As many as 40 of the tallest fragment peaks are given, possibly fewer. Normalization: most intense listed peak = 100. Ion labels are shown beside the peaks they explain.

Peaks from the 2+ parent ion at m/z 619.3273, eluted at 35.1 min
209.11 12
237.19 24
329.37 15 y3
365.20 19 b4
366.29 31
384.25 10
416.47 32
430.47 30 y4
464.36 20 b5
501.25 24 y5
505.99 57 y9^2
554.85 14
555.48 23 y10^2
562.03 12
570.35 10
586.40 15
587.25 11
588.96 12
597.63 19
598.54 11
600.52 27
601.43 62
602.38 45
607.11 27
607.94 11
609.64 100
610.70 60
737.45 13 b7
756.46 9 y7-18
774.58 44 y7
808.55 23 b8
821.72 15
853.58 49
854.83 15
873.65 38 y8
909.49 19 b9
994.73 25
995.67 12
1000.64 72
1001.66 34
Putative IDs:
  AGVHVC(cam)IATPGR, 99%
Chemical formula: C52H88N18O15S
Theoretical neutral mass: 1236.6397 Da
Error: +0.3 ppm

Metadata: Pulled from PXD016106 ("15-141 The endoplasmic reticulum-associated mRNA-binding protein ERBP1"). Sampled organism(s): Trypanosoma brucei. Recorded for this sample: material: bloodstream-form cells, affinity-purified protein complexes; extract: tandem affinity purification eluate. Peptides were generated by digestion with trypsin. Fragmentation was carried out by CID, with LTQ Orbitrap as the instrument. Fragment m/z values are accurate only to about 0.5.